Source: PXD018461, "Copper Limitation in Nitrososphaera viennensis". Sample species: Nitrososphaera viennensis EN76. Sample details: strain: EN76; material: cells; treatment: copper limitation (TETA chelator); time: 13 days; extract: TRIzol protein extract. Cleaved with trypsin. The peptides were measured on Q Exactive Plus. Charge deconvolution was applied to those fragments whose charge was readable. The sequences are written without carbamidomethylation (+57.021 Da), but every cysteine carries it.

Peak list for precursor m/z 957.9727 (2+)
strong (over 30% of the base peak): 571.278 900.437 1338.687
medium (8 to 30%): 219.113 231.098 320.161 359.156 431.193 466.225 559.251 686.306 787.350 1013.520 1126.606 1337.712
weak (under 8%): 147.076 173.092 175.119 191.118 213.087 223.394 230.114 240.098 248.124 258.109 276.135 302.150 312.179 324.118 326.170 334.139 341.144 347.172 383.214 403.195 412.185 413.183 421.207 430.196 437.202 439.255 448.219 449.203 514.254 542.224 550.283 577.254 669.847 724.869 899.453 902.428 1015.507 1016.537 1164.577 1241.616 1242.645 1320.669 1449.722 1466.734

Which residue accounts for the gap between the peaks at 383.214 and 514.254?
Subtraction gives 131.040, which matches the residue mass of methionine (M) (131.040).

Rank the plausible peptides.
FATEQPDLILTN[+0.9840]GMAHR
Posterior probability: 0.99

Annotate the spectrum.
173.092 [internal AT]; 175.119 [y1]; 191.118 [a2]; 213.087 [internal PD]; 219.113 [b2]; 230.114 [internal EQ-CO]; 231.098 [internal TE]; 240.098 [internal EQ-H2O]; 258.109 [internal EQ]; 302.150 [b3-H2O]; 312.179 [y2]; 320.161 [b3]; 326.170 [internal PDL]; 341.144 [internal QPD]; 359.156 [internal TEQ]; 383.214 [y3]; 421.207 [a4]; 430.196 [internal ATEQ]; 431.193 [b4-H2O]; 439.255 [internal PDLI]; 449.203 [b4]; 514.254 [y4]; 559.251 [b5-H2O]; 571.278 [y5]; 577.254 [b5]; 669.847 [y12++]; 686.306 [y6]; 724.869 [y13-H2O++]; 787.350 [y7]; 900.437 [y8]; 902.428 [b8]; 1013.520 [y9]; 1015.507 [b9]; 1126.606 [y10]; 1320.669 [y12-H2O]; 1338.687 [y12]; 1449.722 [y13-NH3]; 1466.734 [y13]

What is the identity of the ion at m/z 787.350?
That peak, m/z 787.350, is y7: the last 7 residues (TNGMAHR), charge 1+.